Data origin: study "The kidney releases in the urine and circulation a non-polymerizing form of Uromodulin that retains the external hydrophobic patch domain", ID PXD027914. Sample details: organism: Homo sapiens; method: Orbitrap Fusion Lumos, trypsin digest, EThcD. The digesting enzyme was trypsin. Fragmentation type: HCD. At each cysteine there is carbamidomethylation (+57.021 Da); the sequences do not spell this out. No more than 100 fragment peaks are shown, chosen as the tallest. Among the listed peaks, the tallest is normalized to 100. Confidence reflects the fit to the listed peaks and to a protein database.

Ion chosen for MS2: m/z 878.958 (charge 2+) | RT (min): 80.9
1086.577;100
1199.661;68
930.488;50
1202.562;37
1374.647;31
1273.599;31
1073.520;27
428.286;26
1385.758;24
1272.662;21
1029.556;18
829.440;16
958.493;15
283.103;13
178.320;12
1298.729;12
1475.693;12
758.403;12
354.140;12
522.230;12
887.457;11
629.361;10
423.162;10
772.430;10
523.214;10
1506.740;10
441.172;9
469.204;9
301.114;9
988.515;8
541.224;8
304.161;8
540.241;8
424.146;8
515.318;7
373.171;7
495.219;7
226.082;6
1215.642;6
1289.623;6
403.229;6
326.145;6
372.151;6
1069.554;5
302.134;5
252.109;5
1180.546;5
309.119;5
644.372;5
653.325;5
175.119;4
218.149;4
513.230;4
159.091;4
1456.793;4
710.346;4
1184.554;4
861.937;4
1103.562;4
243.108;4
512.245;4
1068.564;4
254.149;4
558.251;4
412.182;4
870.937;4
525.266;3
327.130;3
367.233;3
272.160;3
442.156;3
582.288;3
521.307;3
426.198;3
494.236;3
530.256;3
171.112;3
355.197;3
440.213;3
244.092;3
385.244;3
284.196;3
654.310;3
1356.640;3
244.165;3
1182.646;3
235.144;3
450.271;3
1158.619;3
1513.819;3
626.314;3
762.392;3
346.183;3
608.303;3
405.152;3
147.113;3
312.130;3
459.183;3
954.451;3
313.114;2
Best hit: ENGASVLGVTAENSPLAK
Confidence: firm
Also possible: none
Mods: none | Monoisotopic mass: 1755.9003 Da | Matched intensity: 52% | Backbone bonds with an ion: 15 of 17 | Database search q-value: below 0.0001 | Precursor neutral mass: 1755.901 Da | Order not shown by the fragments: E1-N2, P15-L16
Peak annotations: 147.11 y1, 218.15 y2, 428.29 y4, 515.32 y5, 629.36 y6, 758.40 y7, 829.44 y8, 930.49 y9, 1029.56 y10, 1086.58 y11, 1199.66 y12, 1298.73 y13, 1385.76 y14, 1456.79 y15, 1513.82 y16, 244.09 b2, 301.11 b3, 372.15 b4, 459.18 b5, 558.25 b6, 1068.56 y11-18, 1069.55 y11-17, 226.08 b2-18, 283.10 b3-18, 354.14 b4-18, 441.17 b5-18, 442.16 b5-17, 540.24 b6-18, 541.22 b6-17, 653.33 b7-18, 654.31 b7-17, 710.35 b8-18, 530.26 a6, 171.11 int(LG), 243.11 int(NGA), 254.15 int(VTA-18), 272.16 int(VTA), 302.13 int(TAE)